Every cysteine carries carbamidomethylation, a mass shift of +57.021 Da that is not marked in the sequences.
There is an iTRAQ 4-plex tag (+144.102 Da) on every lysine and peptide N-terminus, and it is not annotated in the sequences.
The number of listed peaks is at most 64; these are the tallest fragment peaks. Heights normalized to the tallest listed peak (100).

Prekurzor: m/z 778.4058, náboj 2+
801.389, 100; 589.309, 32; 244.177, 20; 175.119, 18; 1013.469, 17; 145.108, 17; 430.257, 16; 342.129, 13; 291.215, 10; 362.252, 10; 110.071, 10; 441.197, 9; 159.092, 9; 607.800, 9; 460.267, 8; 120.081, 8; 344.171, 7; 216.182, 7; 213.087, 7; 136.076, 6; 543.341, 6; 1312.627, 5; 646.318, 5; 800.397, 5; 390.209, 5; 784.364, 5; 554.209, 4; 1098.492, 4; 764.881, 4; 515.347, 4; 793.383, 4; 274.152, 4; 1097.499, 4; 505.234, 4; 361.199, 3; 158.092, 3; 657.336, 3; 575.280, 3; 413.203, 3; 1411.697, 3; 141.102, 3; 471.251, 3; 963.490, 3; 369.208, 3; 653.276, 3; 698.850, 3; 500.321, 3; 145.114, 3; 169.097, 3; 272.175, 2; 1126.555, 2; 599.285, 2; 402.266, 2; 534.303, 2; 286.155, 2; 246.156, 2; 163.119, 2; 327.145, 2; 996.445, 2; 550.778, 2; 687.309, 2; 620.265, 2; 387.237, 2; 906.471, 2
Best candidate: VWIPDPDEVWR (firm, 99%)
Chemical formula: C71[13C]3H106N17[15N]O19
Explained intensity: 69%
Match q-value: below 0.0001
Taxon: Mus musculus
Measured neutral mass: 1554.797 Da
Stretches of unproven order: P4-D5, P6-D7
Annotation:
- intact tag, 145.108
- y1-NH3, 158.092
- W immonium, 159.092
- y1, 175.119
- internal PD, 213.087
- a1, 216.182
- b1, 244.177
- internal VW, 286.155
- internal PDE, 342.129
- y2-NH3, 344.171
- y2, 361.199
- a2, 402.266
- b2, 430.257
- internal PDEV, 441.197
- y3, 460.267
- a3, 515.347
- b3, 543.341
- internal PDPDE, 554.209
- y4, 589.309
- internal PDPDEV, 653.276
- y5-NH3, 687.309
- y6-NH3, 784.364
- y6, 801.389
- y8-NH3, 996.445
- y8, 1013.469
- y9, 1126.555
- y10, 1312.627

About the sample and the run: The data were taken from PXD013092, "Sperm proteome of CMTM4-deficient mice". Sample origin: Mus musculus. Enzymatic digestion was performed using trypsin. The instrument used was Q Exactive.